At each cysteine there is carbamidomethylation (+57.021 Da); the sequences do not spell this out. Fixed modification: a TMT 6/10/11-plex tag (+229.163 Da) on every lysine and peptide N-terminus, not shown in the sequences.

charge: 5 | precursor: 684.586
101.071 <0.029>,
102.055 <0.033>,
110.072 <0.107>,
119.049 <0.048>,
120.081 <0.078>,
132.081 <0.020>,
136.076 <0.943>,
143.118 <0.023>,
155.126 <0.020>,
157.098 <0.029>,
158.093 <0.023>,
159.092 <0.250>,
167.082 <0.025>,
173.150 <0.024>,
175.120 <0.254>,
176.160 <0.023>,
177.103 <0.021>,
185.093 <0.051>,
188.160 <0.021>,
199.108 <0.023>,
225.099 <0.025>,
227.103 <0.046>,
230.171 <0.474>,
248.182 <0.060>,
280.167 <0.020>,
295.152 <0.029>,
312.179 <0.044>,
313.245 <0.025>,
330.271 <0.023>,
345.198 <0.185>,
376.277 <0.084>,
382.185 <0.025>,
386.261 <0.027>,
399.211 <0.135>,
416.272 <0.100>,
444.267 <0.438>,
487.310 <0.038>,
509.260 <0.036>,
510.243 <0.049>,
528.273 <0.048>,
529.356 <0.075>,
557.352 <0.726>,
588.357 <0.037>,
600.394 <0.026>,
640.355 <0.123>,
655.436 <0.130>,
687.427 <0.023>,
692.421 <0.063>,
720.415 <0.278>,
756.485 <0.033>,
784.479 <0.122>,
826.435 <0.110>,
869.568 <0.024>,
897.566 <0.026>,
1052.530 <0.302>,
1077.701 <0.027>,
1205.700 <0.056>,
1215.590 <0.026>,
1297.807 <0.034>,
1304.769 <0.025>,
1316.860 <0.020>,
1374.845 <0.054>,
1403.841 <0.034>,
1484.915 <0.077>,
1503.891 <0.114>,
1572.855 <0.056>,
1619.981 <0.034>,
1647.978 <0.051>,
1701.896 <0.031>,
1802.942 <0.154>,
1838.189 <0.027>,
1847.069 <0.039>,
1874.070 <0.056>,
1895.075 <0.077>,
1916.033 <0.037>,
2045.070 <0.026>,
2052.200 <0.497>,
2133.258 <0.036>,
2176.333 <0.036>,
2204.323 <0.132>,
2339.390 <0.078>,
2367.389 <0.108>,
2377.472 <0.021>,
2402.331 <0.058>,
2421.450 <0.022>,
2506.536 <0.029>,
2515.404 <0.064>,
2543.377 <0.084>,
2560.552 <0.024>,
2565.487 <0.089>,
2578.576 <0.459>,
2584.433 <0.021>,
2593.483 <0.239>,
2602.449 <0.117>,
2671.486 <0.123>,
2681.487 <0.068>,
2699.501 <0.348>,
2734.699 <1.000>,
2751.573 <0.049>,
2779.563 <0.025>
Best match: DVLYPSLKEITEKYPEWLQSHR
How sure: 0.99
Intensity explained: 68%; Organism: Homo sapiens; Observed mass: 3417.894 Da
Peak identities: 136.08 imm Y; 557.35 b3; 230.17 cleaved tag; 444.27 b2; 2699.50 y18; 1052.53 y8; 720.42 b4; 175.12 y1; 159.09 imm W; 2593.48 b16; 345.20 b1; 1802.94 y12; 399.21 y3; 2204.32 b13; 655.44 internal-PSLK; 640.36 y5; 784.48 internal-PSLKE; 2602.45 y17; 1503.89 b9; 826.44 y6; 2367.39 b14; 110.07 imm H; 416.27 a2; 2565.49 a16; 2339.39 a14; 529.36 a3; 2681.49 y18-H2O; 2515.40 y16; 692.42 a4; 2402.33 y15; 1572.86 y10; 1374.85 b8; 185.09 internal-PS; 510.24 y4-NH3; 2751.57 a17; 227.10 internal-PE; 312.18 y2; 1847.07 b12; 487.31 internal-KE; 1916.03 y13; 588.36 internal-TEK; 2176.33 a13; 509.26 y4-H2O; 102.06 imm E; 1701.90 y11; 295.15 y2-NH3; 101.07 imm Q; 157.10 internal-PS-CO; 600.39 internal-LKE; 2045.07 y14; 897.57 internal-PSLKEI; 1215.59 y9; 2779.56 b17; 225.10 internal-SH; 167.08 internal-PS-H2O; 382.19 y3-NH3; 199.11 internal-PE-CO; 687.43 internal-SLKE; 158.09 y1-NH3; 2584.43 y17-H2O

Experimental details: The material is from Homo sapiens. Experimental condition: strain: iPSC line with NKX2-1 GFP and SFTPC tdTomato reporters; material: iPSC-derived alveolar epithelial type 2 cells; genotype: doxycycline-inducible KRAS G12D in AAVS1; extract: whole proteome; tmt mix: doxycycline vs vehicle. Peptides were generated by digestion with trypsin. Acquired on Q Exactive HF-X. Multiply charged fragments may be listed at their singly charged m/z, since the data were charge-deconvoluted.